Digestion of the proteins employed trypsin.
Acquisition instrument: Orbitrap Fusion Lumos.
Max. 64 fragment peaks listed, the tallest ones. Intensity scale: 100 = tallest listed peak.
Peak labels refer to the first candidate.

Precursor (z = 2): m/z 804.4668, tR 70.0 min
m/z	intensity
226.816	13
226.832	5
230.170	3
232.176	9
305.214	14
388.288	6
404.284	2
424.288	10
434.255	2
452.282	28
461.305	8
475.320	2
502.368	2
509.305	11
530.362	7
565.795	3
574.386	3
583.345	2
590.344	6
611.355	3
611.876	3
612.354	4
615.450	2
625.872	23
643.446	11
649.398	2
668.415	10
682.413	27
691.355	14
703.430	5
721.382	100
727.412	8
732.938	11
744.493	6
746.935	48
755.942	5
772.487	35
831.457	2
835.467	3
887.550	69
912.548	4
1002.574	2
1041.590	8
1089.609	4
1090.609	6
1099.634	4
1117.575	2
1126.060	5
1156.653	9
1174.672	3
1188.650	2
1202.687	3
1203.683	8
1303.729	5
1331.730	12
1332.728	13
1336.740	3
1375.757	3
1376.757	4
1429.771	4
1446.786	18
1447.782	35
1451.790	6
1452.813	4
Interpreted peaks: [(887.550, "y5"), (1002.574, "y6"), (1099.634, "y7"), (1156.653, "y8"), (452.282, "b1"), (509.305, "b2"), (721.382, "b4"), (625.872, "b6^2+"), (682.413, "b7^2+"), (746.935, "b8^2+"), (772.487, "y4-H2O"), (424.288, "a1"), (502.368, "internal PK(tmtpro)-CO"), (530.362, "internal PK(tmtpro)"), (643.446, "internal PK(tmtpro)L"), (305.214, "whole tag")]
Interpretation: (tmtpro)-FGPDPK(tmtpro)LEP (high, 99%)
Calculated mass: 1606.9216 Da | Precursor mass error: -1.6 ppm | Observed mass: 1606.919 Da